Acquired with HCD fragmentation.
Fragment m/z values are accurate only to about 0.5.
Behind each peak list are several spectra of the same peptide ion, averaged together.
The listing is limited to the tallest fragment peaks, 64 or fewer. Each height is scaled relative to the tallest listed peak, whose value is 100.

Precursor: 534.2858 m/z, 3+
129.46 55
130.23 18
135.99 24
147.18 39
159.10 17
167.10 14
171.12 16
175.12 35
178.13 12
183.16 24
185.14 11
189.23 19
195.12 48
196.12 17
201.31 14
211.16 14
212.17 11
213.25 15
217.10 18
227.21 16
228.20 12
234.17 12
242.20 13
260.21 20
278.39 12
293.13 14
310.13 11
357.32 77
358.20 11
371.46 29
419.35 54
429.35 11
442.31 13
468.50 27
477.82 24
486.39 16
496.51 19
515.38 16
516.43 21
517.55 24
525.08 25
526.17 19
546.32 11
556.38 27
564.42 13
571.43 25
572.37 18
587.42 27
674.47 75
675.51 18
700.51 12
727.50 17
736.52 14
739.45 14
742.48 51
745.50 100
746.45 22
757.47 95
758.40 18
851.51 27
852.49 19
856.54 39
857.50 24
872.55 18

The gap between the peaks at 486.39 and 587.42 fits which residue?
A gap of 101.03 fits threonine (T), residue mass 101.05.

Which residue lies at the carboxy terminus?
It is lysine (K).

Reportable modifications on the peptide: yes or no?
No, there is none to report.

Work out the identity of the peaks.
y1: 147.18
y2: 260.21
y3: 357.32
y4: 486.39
y5: 587.42
y6: 674.47
y7: 745.50
b4: 442.31
b5: 571.43
b6: 700.51
b7: 757.47
b8: 856.54
b7-H2O: 739.45
b2 or y2-H2O: 242.20
y3 isotope: 358.20
y6 isotope: 675.51
y7 isotope: 746.45
b7 isotope: 758.40
b8 isotope: 857.50

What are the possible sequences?
KLEAEEGVASTEPIK (secure)